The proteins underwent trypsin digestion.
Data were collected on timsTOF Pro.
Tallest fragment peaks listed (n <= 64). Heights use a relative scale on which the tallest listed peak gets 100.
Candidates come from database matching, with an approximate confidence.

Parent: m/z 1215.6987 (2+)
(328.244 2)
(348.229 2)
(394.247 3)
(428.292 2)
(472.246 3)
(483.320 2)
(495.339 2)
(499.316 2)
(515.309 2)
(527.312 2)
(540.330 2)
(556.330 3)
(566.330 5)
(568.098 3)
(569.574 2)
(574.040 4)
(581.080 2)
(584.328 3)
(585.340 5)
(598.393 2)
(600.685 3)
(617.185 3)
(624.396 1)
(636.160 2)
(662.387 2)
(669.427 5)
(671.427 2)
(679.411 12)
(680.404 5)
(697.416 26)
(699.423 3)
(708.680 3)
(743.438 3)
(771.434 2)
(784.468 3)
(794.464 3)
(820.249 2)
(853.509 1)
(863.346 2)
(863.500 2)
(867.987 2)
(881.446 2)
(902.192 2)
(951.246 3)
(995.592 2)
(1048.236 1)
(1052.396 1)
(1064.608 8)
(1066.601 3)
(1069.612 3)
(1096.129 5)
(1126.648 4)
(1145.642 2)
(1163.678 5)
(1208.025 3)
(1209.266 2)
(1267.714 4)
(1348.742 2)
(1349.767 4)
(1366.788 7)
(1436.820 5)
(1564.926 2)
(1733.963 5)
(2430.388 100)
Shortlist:
1. LQTLAGLPSISSVVPVTFNLVFK	high
PTMs: none; Calculated mass: 2429.3934 Da; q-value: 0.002; Stretches of unproven order: L1-A5, S9-I10, S12-V13, P15-K23
Explained peaks:
* 1064.608 = y9
* 1163.678 = y10
* 1349.767 = y12
* 1436.820 = y13
* 1733.963 = y16
* 527.312 = b5
* 584.328 = b6
* 697.416 = b7
* 794.464 = b8
* 1267.714 = b13
* 1366.788 = b14
* 1145.642 = y10-H2O
* 566.330 = b6-H2O
* 679.411 = b7-H2O
* 680.404 = b7-NH3
* 863.500 = b9-H2O
* 499.316 = a5
* 669.427 = a7
* 2430.388 = p